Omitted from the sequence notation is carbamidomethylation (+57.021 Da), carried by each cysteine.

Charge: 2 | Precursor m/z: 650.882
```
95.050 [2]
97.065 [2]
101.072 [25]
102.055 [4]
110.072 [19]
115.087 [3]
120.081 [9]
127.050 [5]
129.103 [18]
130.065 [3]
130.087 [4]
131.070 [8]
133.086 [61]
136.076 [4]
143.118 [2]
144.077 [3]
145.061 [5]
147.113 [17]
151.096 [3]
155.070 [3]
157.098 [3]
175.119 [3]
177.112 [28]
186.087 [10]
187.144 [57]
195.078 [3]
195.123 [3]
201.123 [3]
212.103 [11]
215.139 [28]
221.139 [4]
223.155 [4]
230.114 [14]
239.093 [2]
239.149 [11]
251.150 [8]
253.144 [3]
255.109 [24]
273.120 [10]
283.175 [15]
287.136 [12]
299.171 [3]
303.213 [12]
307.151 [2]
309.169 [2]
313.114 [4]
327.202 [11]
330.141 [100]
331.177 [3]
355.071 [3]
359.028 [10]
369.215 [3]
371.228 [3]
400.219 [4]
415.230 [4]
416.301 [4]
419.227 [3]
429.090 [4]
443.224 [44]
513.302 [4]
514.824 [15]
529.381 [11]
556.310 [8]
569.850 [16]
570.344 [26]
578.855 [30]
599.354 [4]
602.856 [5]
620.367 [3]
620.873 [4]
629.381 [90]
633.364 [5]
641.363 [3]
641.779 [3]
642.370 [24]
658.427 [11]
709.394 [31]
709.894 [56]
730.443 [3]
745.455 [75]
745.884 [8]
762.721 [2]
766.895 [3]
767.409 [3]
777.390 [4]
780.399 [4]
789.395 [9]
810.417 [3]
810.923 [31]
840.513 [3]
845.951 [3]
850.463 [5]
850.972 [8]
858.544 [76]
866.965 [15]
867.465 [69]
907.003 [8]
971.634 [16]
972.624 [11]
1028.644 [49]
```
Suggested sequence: (+43.01)-TQGLLSEILRK
Confidence in the match: 99%
Mods: carbamylation on the N-terminus; Cleavages seen: 10 of 10; Measured neutral mass: 1299.749 Da; Order taken from the database: none
Ion assignments: 147.113: y1, 303.213: y2, 416.301: y3, 529.381: y4, 658.427: y5, 745.455: y6, 858.544: y7, 971.634: y8, 1028.644: y9, 514.824: y9(2+), 578.855: y10(2+), 145.061: b1, 273.120: b2, 330.141: b3, 443.224: b4, 556.310: b5, 129.103: y1-H2O, 130.087: y1-NH3, 569.850: y10-H2O(2+), 570.344: y10-NH3(2+), 255.109: b2-H2O, 313.114: b3-NH3, 867.465: b8-H2O, 415.230: a4, 642.370: parent-NH3(2+), 186.087: internal-QG, 201.123: internal-LS, 299.171: internal-QGL, 371.228: internal-GLLS, 101.072: Q immonium, 102.055: E immonium

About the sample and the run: Organism of origin: Homo sapiens. Sample conditions: strain: U2OS; treatment: untreated; time: 0 h; extract: His10-SUMO-2 conjugate purification (denaturing). Enzyme used for proteolysis: trypsin. How were the ions fragmented? By HCD.